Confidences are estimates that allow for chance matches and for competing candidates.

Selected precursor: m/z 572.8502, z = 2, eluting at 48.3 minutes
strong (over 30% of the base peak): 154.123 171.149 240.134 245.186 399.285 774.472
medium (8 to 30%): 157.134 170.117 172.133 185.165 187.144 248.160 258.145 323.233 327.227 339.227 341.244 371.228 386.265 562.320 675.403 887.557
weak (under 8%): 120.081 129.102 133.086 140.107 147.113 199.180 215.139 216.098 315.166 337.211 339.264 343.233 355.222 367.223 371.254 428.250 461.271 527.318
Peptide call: (carb)-TLIVLTNVTK
Confidence in the match: fairly confident
Calculated mass: 1143.6863 Da
Matched intensity: 30%
Bond coverage: 7 of 9
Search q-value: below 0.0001
Species: Mus musculus
Neutral mass: 1143.686 Da
Order taken from the database: T1-L2, N7-V8
Fragment matches: {"129.102": "y1-H2O", "147.113": "y1", "240.134": "b2-H2O", "248.160": "y2", "258.145": "b2", "315.166": "internal TNV", "343.233": "a3", "371.228": "b3", "428.250": "internal VLTN", "461.271": "y4", "562.320": "y5", "675.403": "y6", "774.472": "y7", "887.557": "y8"}

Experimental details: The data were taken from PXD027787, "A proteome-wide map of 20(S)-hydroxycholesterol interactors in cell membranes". Species: Mus musculus. Recorded for this sample: strain: NIH3T3; material: cell lysate; extract: biotinylated 20(S)-hydroxycholesterol probe pulldown. Protein cleavage by trypsin. The peptide ions were fragmented by HCD.